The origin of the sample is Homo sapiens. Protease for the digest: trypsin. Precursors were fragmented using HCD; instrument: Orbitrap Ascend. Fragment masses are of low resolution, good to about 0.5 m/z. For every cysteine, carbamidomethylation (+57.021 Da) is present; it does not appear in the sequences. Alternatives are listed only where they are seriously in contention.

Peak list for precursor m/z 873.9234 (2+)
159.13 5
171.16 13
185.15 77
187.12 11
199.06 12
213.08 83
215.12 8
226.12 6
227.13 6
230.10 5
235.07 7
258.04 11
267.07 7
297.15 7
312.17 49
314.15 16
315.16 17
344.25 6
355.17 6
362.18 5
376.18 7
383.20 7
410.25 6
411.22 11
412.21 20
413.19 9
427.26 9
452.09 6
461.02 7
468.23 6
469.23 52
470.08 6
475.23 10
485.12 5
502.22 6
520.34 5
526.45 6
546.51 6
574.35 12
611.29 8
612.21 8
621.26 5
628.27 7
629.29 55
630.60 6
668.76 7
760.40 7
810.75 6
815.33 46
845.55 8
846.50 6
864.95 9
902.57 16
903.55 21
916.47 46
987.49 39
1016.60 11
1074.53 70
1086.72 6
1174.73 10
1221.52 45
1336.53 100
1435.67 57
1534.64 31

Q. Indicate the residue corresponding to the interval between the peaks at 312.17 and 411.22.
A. Between the peaks lies a gap of 99.05, matching valine (V), for which the residue mass is 99.07.

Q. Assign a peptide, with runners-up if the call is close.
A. LVVVDFSATWCGPCK(+8.01) - 99%

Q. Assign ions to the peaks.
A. 159.13 = W immonium, 185.15 = a2, 213.08 = b2, 297.15 = y2-H2O, 312.17 = b3, 315.16 = y2, 383.20 = a4, 411.22 = b4, 412.21 = y3, 469.23 = y4, 470.08 = y4 isotope, 526.45 = b5, 611.29 = y5-H2O or y10++, 629.29 = y5, 668.76 = y11++, 760.40 = b7, 815.33 = y6, 864.95 = parent-H2O++, 916.47 = y7, 987.49 = y8, 1074.53 = y9, 1221.52 = y10, 1336.53 = y11, 1435.67 = y12, 1534.64 = y13

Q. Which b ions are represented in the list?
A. b2, b3, b4, b5 and b7.

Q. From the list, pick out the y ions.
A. y2, y3, y4, y5, y6, y7, y8, y9, y10, y11, y12 and y13.

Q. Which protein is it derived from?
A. Thioredoxin (TXN, P10599), residues 22 to 36.